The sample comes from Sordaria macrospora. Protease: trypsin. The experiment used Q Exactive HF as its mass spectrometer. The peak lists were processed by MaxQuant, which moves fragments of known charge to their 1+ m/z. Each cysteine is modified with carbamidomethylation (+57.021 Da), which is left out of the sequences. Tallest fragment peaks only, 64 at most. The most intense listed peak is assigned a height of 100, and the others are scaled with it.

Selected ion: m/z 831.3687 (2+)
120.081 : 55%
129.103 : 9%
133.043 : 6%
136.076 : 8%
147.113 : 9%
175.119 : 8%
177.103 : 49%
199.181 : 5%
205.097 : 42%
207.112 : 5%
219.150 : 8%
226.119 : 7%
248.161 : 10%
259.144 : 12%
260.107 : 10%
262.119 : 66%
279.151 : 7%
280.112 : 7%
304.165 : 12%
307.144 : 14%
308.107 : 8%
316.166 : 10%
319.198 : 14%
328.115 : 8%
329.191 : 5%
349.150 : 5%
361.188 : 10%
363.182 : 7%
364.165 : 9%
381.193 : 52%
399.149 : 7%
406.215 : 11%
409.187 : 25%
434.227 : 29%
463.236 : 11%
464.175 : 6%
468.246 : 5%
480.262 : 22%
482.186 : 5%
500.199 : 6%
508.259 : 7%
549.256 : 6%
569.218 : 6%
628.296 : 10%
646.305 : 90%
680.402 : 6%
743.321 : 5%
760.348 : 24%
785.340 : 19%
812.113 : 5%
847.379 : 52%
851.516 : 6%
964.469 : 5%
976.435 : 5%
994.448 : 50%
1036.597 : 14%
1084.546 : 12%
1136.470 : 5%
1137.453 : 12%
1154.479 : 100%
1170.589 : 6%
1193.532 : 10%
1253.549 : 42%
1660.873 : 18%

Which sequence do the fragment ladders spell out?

The precursor ion (m/z 831.3687, charge 2+) has a neutral mass of 1660.723 Da.

y series, read from the C-terminus, beginning at water plus a proton (19.018):
y1 147.113: +128.095 = K
y2 248.161: +101.048 = T
y3 319.198: +71.037 = A
y4 434.227: +115.029 = D
y5 549.256: +115.029 = D
y6 646.305: +97.049 = P
y7 760.348: +114.043 = N
y8 847.379: +87.031 = S
y9 994.448: +147.069 = F
y10 1154.479: +160.031 = C(+57.02)
y11 1253.549: +99.070 = V
Remaining mass between the last y ion and MH+: 408.18 = residues left unassigned

b ions, from the N-terminus, starting at a proton (1.007):
b2 205.097: +204.090 = a gap that could be F + G
b3 262.119: +57.022 = G
b4 409.187: +147.068 = F
b5 508.259: +99.072 = V

So far the sequence reads {204.090}GFVCFSNPDDATK, with masses in place of the unread parts.

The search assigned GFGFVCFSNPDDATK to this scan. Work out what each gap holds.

Gap 204.090 -> GF (204.090)
Whole peptide: calculated 1660.719 Da, measured 1660.723.

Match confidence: 0.99
Peaks accounted for: {"imm. F": 120.08, "y1-H2O": 129.10, "imm. C(cam)": 133.04, "y1": 147.11, "a2": 177.10, "b2": 205.10, "y2": 248.16, "internal VC": 260.11, "b3": 262.12, "internal CF-CO": 280.11, "internal GFV": 304.17, "internal CF": 308.11, "y3": 319.20, "internal PDD": 328.12, "internal FSN": 349.15, "a4": 381.19, "internal PDDA": 399.15, "b4": 409.19, "y4": 434.23, "a5": 480.26, "internal PDDAT": 500.20, "b5": 508.26, "y5": 549.26, "y6-H2O": 628.30, "y6": 646.31, "y7-NH3": 743.32, "y7": 760.35, "y8": 847.38, "y9-H2O": 976.44, "y9": 994.45, "y10-H2O": 1136.47, "y10-NH3": 1137.45, "y10": 1154.48, "y11": 1253.55}